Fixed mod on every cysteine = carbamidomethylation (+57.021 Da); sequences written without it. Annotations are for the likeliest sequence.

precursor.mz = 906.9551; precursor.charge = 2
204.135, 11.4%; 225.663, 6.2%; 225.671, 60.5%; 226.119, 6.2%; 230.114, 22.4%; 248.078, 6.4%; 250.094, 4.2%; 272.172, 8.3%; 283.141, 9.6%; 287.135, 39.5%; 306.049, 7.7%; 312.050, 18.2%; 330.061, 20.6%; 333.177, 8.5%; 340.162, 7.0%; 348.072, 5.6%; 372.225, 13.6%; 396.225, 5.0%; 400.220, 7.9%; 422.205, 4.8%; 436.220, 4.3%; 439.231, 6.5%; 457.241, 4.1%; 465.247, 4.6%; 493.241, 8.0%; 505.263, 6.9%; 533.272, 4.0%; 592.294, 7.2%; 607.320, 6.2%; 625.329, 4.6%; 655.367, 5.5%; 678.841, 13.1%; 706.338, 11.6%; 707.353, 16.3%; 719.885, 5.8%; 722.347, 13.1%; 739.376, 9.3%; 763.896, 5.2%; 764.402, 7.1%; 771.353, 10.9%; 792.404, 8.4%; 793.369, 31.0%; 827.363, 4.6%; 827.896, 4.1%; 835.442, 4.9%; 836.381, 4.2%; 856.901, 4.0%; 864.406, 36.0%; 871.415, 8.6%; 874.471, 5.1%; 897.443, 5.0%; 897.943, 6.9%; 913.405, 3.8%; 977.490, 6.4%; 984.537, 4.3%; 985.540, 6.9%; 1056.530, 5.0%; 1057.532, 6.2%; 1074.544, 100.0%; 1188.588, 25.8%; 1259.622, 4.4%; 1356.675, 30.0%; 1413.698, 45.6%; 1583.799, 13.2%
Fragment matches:
m/z 204.135: y2
m/z 333.177: y3
m/z 505.263: y5
m/z 592.294: y6
m/z 706.338: y7
m/z 793.369: y8
m/z 864.406: y9
m/z 977.490: y10
m/z 1074.544: y11
m/z 1188.588: y12
m/z 1259.622: y13
m/z 1356.675: y14
m/z 678.841: y14^2
m/z 1413.698: y15
m/z 707.353: y15^2
m/z 763.896: y16^2
m/z 1583.799: y17
m/z 792.404: y17^2
m/z 230.114: b2
m/z 287.135: b3
m/z 400.220: b4
m/z 457.241: b5
m/z 625.329: b7
m/z 739.376: b8
m/z 1056.530: y11-18
m/z 439.231: b5-18
m/z 607.320: b7-18
m/z 722.347: b8-17
m/z 372.225: a4
m/z 226.119: internal GPA
m/z 283.141: internal PAN
m/z 340.162: internal GPAN
m/z 396.225: internal ANPI
m/z 764.402: y16^2 M+1
m/z 1057.532: y11-18 M+1
Suggested sequence: TQGLGPANPIASNSTAEGK
Match probability: 99%
Precursor mass error: -3.1 ppm
Bonds covered: 15 of 18
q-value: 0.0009
Neutral mass: 1811.896 Da
Order not fixed by the main ion series: T1-Q2, T15-A16, G18-K19

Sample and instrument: Digestion of the proteins employed trypsin. Spectra were recorded on Orbitrap Exploris 480 using HCD fragmentation.